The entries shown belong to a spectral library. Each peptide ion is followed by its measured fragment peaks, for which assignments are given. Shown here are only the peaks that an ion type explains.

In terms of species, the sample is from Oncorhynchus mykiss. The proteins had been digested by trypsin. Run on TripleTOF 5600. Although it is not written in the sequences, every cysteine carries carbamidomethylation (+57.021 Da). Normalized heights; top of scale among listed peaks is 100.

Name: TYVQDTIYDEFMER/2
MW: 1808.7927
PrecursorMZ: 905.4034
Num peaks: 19
217.079 4 int(DT)
237.124 100 a(2)
265.119 52 b(2)
364.184 13 b(3)
392.142 5 int(DEF)
435.197 9 y(3)
582.271 33 y(4)
693.294 5 y(5)-H2O
711.300 32 y(5)
714.804 7 y(11)-H2O(2+)
809.308 9 y(6)-NH3
826.335 30 y(6)
989.403 92 y(7)
1102.484 41 y(8)
1203.527 51 y(9)
1301.546 5 y(10)-NH3
1318.541 60 y(10)
1428.606 31 y(11)-H2O
1446.630 61 y(11)
Confidence in the match: confident

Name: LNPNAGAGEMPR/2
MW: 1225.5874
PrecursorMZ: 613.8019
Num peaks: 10
228.132 30 b(2)
255.142 29 y(2)-NH3
272.174 12 y(2)
500.240 53 y(10)(2+)
589.282 20 y(5)
660.314 17 y(6)
717.337 55 y(7)
788.363 100 y(8)
885.406 12 y(9)-NH3
902.410 83 y(9)
Confidence in the match: confident

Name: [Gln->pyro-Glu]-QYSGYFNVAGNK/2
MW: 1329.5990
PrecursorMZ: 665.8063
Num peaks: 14
261.160 22 y(2)
285.156 12 int(NVA)
318.182 24 y(3)
344.123 22 b(3)-H2O
361.188 17 int(FNV)
389.214 44 y(4)
401.148 51 b(4)-H2O
419.158 27 b(4)
488.285 19 y(5)
602.331 46 y(6)
749.391 100 y(7)
912.460 19 y(8)
969.480 14 y(9)
1056.491 17 y(10)
Confidence in the match: confident

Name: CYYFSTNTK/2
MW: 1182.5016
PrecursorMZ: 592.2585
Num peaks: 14
216.100 6 int(TN)
248.160 8 y(2)
296.106 100 a(2)
311.138 6 int(YF)
324.101 27 b(2)
345.180 10 y(3)-NH3
362.205 8 y(3)
463.254 11 y(4)
487.165 19 b(3)
550.283 24 y(5)
697.357 36 y(6)
843.391 3 y(7)-NH3
860.418 79 y(7)
1023.482 15 y(8)
Confidence in the match: confident